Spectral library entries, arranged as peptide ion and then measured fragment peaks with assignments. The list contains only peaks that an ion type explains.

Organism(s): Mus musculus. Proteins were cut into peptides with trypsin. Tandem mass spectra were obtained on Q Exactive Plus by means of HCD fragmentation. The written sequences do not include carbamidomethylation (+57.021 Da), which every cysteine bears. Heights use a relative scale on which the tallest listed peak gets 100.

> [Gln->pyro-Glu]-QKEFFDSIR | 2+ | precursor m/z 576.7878
84.081 ... 53% "K-NH3 immonium"
86.097 ... 55% "L/I immonium"
102.055 ... 9% "E immonium"
120.081 ... 38% "F immonium"
158.093 ... 7% "y1-NH3"
175.119 ... 41% "y1"
222.124 ... 31% "b2-H2O"
223.107 ... 6% "b2-NH3"
240.133 ... 69% "b2"
351.165 ... 43% "b3-H2O"
369.175 ... 48% "b3"
375.233 ... 69% "y3"
488.249 ... 20% "a4"
490.260 ... 58% "y4"
516.244 ... 17% "b4"
637.328 ... 100% "y5"
784.397 ... 95% "y6"
895.423 ... 10% "y7-H2O"
913.436 ... 67% "y7"
Assignment confidence: 99%

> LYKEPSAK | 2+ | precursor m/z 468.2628
70.066 ... 19% "P immonium"
84.045 ... 13% "E-H2O immonium"
84.081 ... 50% "K-NH3 immonium"
86.097 ... 100% "L/I immonium"
102.055 ... 20% "E immonium"
129.102 ... 98% "y1-H2O"
130.087 ... 30% "y1-NH3"
136.076 ... 61% "Y immonium"
147.113 ... 38% "y1"
201.122 ... 4% "y2-NH3"
218.151 ... 4% "y2"
240.136 ... 6% "internal KE-H2O"
249.159 ... 53% "a2"
256.128 ... 4% "internal PSA"
258.144 ... 6% "internal KE"
277.152 ... 3% "b2"
402.234 ... 47% "y4"
411.724 ... 3% "y7++"
513.265 ... 22% "y5-H2O"
531.276 ... 21% "y5"
659.373 ... 43% "y6"
822.436 ... 21% "y7"
Assignment confidence: 99%

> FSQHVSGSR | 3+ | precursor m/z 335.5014
72.082 ... 29% "V immonium"
84.045 ... 8% "Q-NH3 immonium"
101.072 ... 2% "Q immonium"
110.072 ... 43% "H immonium"
112.087 ... 2% "R-NH3 immonium"
120.081 ... 100% "F immonium"
158.093 ... 2% "y1-NH3"
159.113 ... 11% "internal VS-CO"
175.119 ... 20% "y1"
187.109 ... 2% "internal VS"
207.113 ... 1% "a2"
216.098 ... 4% "internal SQ"
319.172 ... 5% "y3"
321.670 ... 9% "y6++"
353.158 ... 5% "internal SQH"
376.692 ... 3% "y7-H2O++"
389.178 ... 1% "y4-NH3"
406.205 ... 26% "y4"
429.212 ... 3% "y8++"
482.220 ... 4% "b4-H2O"
505.274 ... 20% "y5"
624.324 ... 1% "y6-H2O"
642.332 ... 13% "y6"
Assignment confidence: 99%

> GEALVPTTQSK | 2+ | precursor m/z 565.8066
84.045 ... 15% "E-H2O immonium"
84.081 ... 100% "K-NH3 immonium"
86.097 ... 53% "L/I immonium"
101.071 ... 4% "Q immonium"
101.107 ... 7% "K immonium"
102.055 ... 9% "E immonium"
129.102 ... 67% "y1-H2O"
130.086 ... 23% "y1-NH3"
147.113 ... 34% "y1"
159.076 ... 4% "a2"
187.071 ... 28% "b2"
234.144 ... 5% "y2"
258.108 ... 46% "b3"
284.198 ... 4% "internal ALV"
343.197 ... 5% "a4"
371.191 ... 9% "b4"
463.252 ... 7% "y4"
661.349 ... 73% "y6"
760.421 ... 16% "y7"
Assignment confidence: 99%

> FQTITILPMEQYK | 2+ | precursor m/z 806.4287
120.081 ... 93% "F immonium"
129.102 ... 11% "y1-H2O"
136.076 ... 7% "Y immonium"
259.108 ... 12% "b2-NH3"
276.134 ... 53% "b2"
316.186 ... 9% "internal TIT"
358.142 ... 12% "internal PME"
359.170 ... 37% "b3-H2O"
377.180 ... 9% "b3"
795.369 ... 100% "y6"
908.454 ... 13% "y7"
1122.585 ... 34% "y9"
1336.728 ... 14% "y11"
Assignment confidence: 99%